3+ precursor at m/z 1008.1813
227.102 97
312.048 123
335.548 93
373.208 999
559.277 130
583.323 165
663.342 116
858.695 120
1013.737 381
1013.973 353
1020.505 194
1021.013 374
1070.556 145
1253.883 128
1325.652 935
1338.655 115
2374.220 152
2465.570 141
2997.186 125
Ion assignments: no assignments
Leading candidate: no peptide assigned

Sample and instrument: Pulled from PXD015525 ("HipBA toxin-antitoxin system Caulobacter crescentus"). The origin of the sample is Caulobacter vibrioides NA1000. Sample details: strain: NA1000; material: cells; genotype: wild type; time: exponential phase; medium: PYE; extract: SCX fraction, IMAC phosphopeptide enrichment. The protease here was trypsin. Instrument: Q Exactive; fragmentation: HCD.